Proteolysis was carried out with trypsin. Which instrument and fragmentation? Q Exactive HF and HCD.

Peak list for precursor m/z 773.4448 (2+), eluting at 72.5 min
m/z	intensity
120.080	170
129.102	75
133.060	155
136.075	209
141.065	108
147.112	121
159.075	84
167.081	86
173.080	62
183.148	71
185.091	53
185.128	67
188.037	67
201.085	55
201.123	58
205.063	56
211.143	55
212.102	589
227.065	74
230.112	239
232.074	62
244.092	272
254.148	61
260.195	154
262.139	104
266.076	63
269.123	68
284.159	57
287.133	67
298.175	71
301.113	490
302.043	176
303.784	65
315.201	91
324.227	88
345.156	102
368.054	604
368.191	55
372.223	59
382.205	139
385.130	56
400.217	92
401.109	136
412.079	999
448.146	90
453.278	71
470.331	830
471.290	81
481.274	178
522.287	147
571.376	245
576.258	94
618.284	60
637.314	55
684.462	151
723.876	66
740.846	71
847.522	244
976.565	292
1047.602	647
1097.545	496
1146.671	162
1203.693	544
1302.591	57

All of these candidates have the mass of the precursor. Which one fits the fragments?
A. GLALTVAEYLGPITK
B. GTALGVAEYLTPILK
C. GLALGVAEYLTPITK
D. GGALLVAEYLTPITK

GTALGVAEYLTPILK, candidate B.

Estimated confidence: high
Fragment annotation: 129.102 is y1-H2O | 136.075 is imm. Y | 141.065 is b2-H2O | 147.112 is y1 | 159.075 is b2 | 183.148 is internal-PI-CO | 185.128 is internal-AL | 201.085 is internal-AE | 211.143 is internal-PI | 212.102 is b3-H2O | 230.112 is b3 | 260.195 is y2 | 324.227 is internal-PIL | 372.223 is a5 | 382.205 is b5-H2O | 400.217 is b5 | 470.331 is y4 | 481.274 is b6-H2O | 571.376 is y5 | 684.462 is y6 | 847.522 is y7 | 976.565 is y8 | 1047.602 is y9 | 1146.671 is y10 | 1203.693 is y11